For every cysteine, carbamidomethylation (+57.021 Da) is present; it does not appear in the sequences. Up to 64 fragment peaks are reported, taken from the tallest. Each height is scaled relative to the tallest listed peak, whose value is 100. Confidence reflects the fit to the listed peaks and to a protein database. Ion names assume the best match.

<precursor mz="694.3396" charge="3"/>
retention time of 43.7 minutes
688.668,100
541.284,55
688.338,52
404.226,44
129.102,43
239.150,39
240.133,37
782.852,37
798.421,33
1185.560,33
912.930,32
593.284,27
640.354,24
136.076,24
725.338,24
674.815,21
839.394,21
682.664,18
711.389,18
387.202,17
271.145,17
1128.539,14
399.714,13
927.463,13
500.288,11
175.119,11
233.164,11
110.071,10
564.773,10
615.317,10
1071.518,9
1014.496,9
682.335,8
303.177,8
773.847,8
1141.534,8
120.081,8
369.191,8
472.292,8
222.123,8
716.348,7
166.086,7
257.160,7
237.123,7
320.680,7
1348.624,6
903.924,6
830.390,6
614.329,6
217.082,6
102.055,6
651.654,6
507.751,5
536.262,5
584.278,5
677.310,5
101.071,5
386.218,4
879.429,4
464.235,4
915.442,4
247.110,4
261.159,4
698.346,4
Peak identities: {"175.119": "y1 +R", "303.177": "y2 +Q", "541.284": "y4 +HT", "271.145": "y4^2+", "640.354": "y5 +V", "320.680": "y5^2+", "711.389": "y6 +A", "798.421": "y7 +S", "399.714": "y7^2+", "927.463": "y8 +E", "464.235": "y8^2+", "1014.496": "y9 +S", "507.751": "y9^2+", "1071.518": "y10 +G", "536.262": "y10^2+", "1128.539": "y11 +G", "564.773": "y11^2+", "1185.560": "y12 +G", "593.284": "y12^2+", "1348.624": "y13 +Y", "674.815": "y13^2+", "725.338": "y14^2+ +T", "782.852": "y15^2+ +D", "912.930": "y17^2+ +FI", "651.654": "y18^3+ +K", "257.160": "b2 +QK", "404.226": "b3 +F", "839.394": "b16^2+", "584.278": "y12-18^2+", "773.847": "y15-18^2+", "903.924": "y17-18^2+", "239.150": "b2-18", "240.133": "b2-17", "120.081": "b2-18^2+", "386.218": "b3-18", "387.202": "b3-17", "500.288": "b4-17", "614.329": "b5-18", "615.317": "b5-17", "879.429": "b7-17", "830.390": "b16-18^2+", "101.071": "a1", "688.338": "prec-18^3+", "688.668": "prec-17^3+", "217.082": "internal DT", "233.164": "internal FI-28", "261.159": "internal FI", "102.055": "immonium E", "110.071": "immonium H", "136.076": "immonium Y"}
Plausible peptides:
* QKFIDTYGGGSESAVHTQR, probability 0.99
Molecular formula: C89H137N27O31 | Mass error: -0.2 ppm | Explained intensity: 87% | Cleavages seen: 18 of 18 | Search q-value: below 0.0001 | Taxon: Bacteroides intestinalis | Neutral mass: 2079.997 Da | Residues the ladder does not order: none

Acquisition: enzyme=trypsin. Peptides were fragmented with HCD and the spectra were recorded on Orbitrap Exploris 480.